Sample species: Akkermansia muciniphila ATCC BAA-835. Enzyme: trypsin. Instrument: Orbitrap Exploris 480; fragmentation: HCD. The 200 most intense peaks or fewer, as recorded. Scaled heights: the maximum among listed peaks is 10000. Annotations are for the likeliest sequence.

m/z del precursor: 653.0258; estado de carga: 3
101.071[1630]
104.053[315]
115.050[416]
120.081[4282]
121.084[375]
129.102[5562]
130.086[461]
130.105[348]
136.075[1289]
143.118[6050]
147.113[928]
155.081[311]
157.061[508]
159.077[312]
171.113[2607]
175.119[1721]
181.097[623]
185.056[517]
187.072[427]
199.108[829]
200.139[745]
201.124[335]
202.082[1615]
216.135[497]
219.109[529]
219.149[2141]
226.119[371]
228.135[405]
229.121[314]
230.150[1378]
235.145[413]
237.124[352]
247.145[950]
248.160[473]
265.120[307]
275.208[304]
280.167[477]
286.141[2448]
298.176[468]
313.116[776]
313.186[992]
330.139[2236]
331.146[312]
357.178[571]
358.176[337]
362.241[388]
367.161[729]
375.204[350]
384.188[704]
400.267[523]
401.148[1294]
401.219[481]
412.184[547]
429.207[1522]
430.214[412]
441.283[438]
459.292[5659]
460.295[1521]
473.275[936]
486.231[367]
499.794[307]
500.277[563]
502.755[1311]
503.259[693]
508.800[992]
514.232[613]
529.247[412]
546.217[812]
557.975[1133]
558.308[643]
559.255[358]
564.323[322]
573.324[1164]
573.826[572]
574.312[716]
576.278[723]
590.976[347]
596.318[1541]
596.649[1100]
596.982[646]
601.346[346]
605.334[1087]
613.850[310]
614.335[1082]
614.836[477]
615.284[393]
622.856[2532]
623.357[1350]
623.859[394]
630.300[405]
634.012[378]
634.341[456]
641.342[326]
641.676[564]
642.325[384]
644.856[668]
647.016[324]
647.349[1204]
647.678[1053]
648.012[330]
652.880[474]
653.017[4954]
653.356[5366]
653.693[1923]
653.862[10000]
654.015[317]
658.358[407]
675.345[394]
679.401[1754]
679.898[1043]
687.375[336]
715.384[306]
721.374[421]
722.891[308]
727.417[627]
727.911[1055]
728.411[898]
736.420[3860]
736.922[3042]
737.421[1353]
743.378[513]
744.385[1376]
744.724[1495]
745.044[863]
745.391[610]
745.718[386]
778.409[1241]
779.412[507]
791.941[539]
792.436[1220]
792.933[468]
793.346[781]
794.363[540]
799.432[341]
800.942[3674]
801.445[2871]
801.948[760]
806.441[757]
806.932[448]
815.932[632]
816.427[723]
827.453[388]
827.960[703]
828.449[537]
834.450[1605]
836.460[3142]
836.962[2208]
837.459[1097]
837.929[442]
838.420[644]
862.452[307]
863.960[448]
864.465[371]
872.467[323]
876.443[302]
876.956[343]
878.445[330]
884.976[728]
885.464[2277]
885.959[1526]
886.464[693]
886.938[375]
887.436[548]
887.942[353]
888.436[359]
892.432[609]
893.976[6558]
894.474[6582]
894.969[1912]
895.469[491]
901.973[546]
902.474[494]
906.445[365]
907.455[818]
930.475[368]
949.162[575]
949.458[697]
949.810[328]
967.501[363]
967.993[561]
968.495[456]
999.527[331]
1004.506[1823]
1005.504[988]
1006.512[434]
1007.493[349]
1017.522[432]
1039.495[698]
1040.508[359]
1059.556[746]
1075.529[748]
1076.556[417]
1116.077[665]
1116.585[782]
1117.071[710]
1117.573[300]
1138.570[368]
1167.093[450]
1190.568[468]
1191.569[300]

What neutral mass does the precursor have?
From (m/z − 1.00728) × 3 we get 1956.056 Da.

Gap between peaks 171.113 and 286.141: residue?
It works out to 115.028, which fits aspartate (D) (residue mass 115.027).

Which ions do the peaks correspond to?
175.119: y1
508.800: y8 2+
573.324: y9 2+
622.856: y10 2+
679.401: y11 2+
736.420: y12 2+
800.942: y13 2+
836.460: y14 2+
557.975: y14 3+
893.976: y15 2+
596.318: y15 3+
634.012: y16 3+
171.113: b2
286.141: b3
357.178: b4
499.794: y8-H2O 2+
564.323: y9-H2O 2+
613.850: y10-H2O 2+
727.417: y12-H2O 2+
727.911: y12-NH3 2+
791.941: y13-H2O 2+
792.436: y13-NH3 2+
827.453: y14-H2O 2+
884.976: y15-H2O 2+
885.464: y15-NH3 2+
143.118: a2
647.016: precursor-H2O 3+
647.349: precursor-NH3 3+
653.017: precursor 3+
558.308: y14 3+ isotope
573.826: y9 2+ isotope
596.649: y15 3+ isotope
596.982: y15 3+ 2nd isotope
623.357: y10 2+ isotope
623.859: y10 2+ 2nd isotope
647.678: precursor-NH3 3+ isotope
648.012: precursor-NH3 3+ 2nd isotope
653.356: precursor 3+ isotope
653.693: precursor 3+ 2nd isotope
679.898: y11 2+ isotope
728.411: y12-NH3 2+ isotope
736.922: y12 2+ isotope
737.421: y12 2+ 2nd isotope
792.933: y13-NH3 2+ isotope
801.445: y13 2+ isotope
801.948: y13 2+ 2nd isotope
827.960: y14-H2O 2+ isotope
836.962: y14 2+ isotope
837.459: y14 2+ 2nd isotope
885.959: y15-NH3 2+ isotope
886.464: y15-NH3 2+ 2nd isotope
894.474: y15 2+ isotope
894.969: y15 2+ 2nd isotope
895.469: y15 2+ 3rd isotope

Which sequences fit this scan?
#1 GLDAENLVESTREVLRR (highly likely, 90%)